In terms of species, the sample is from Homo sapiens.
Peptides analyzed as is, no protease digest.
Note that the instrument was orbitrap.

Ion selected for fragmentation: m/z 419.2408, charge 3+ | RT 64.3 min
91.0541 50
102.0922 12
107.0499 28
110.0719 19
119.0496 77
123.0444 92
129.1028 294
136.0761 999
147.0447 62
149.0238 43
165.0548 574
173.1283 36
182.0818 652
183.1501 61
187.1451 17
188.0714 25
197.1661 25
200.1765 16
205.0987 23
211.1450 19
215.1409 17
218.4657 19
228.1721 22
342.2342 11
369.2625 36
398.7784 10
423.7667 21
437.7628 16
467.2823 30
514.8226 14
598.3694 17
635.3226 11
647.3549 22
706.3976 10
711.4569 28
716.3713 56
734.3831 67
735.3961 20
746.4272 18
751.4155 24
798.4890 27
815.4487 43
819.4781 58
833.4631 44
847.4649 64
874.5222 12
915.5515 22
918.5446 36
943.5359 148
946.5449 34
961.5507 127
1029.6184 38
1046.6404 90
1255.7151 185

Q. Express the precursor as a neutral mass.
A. 1254.701 Da, found by subtracting 1.00728 from the m/z and multiplying the difference by 3.

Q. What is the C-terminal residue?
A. Tyrosine, Y.

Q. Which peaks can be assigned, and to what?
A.
mz,ion
182.0818,y1 +Y
228.1721,b2 +KV
598.3694,b5 +VDR
711.4569,b6 +I
874.5222,b7 +Y
437.7628,b7++
961.5507,b8 +S
211.1450,b2-NH3
943.5359,b8-H2O
200.1765,a2
1255.7151,precursor
136.0761,imm. Y

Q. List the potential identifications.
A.
  KVVDRIYSLY (0.99)

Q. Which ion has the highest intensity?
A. Identity of m/z 136.0761: imm. Y - the immonium ion of tyrosine.